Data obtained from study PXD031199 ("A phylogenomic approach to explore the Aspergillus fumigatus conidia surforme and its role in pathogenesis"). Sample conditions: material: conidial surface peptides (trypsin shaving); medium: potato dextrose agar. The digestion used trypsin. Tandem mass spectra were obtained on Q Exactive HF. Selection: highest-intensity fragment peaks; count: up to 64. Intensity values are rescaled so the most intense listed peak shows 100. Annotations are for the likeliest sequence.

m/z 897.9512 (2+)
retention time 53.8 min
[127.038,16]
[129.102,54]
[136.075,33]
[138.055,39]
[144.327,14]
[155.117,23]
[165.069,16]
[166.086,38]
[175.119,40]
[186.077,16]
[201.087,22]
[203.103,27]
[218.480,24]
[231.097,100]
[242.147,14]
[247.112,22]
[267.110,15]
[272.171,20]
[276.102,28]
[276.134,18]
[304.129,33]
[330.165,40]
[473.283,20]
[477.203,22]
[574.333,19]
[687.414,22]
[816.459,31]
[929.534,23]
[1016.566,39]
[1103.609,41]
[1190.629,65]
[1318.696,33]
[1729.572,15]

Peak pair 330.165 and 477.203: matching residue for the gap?
Taking the difference yields 147.038, in agreement with methionine (M) with oxidation, residue mass 147.035.

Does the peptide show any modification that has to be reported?
Yes, modified as follows: oxidation on M4.

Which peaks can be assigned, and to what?
175.12 -> y1 +R, 473.28 -> y4 +NAL, 574.33 -> y5 +T, 687.41 -> y6 +L, 816.46 -> y7 +E, 929.53 -> y8 +L, 1016.57 -> y9 +S, 1103.61 -> y10 +S, 1190.63 -> y11 +S, 1318.70 -> y12 +Q, 231.10 -> b2 +TE, 330.17 -> b3 +V, 477.20 -> b4 +M(ox), 203.10 -> a2, 247.11 -> internal VM(ox), 276.10 -> internal M(ox)Q

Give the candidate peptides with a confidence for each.
TEVM(ox)QSSSLELTNALR - very strong

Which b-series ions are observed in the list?
b2, b3 and b4.

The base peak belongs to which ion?
m/z 231.097 is due to b2, that is, the first 2 residues (TE), charge 1+.

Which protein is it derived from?
Uncharacterized protein (AFUB_080030, B0YB04, Aspergillus fumigatus), residues 52 to 67.